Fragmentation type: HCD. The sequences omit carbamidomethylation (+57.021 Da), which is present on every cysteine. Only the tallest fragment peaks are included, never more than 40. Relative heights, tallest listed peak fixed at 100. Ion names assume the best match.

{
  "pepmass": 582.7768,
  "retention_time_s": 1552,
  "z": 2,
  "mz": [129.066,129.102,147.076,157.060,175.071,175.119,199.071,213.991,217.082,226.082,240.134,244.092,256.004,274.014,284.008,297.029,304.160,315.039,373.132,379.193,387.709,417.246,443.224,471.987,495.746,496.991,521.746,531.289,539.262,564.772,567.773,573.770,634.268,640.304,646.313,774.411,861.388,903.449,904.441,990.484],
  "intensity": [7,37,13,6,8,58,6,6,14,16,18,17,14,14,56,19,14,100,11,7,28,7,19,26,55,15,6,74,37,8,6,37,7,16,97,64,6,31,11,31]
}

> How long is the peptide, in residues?
10 residues in total.

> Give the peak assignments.
mz,ion
175.119,y1 +R
304.160,y2 +E
417.246,y3 +I
531.289,y4 +N
646.313,y5 +D
774.411,y6 +K
387.709,y6²⁺
903.449,y7 +E
990.484,y8 +S
495.746,y8²⁺
539.262,y9²⁺ +S
175.071,b2 +SS
634.268,b6
861.388,b8 +NI
379.193,y6-NH3²⁺
443.224,y7-H2O²⁺
157.060,b2-H2O
244.092,b3-H2O
373.132,b4-H2O
147.076,a2
573.770,p-H2O²⁺
199.071,internal-SE-H2O
217.082,internal-SE

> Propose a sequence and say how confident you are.
SSSEKDNIER (confidence 99%)

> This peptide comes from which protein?
ZZ-type zinc finger-containing protein 3 (ZZZ3, Q8IYH5), residues 89 to 98.

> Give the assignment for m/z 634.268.
m/z 634.268 is labelled b6, which refers to the first 6 residues (SSSEKD), charge 1+.

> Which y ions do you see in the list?
y1, y2, y3, y4, y5, y6, y7, y8 and y9.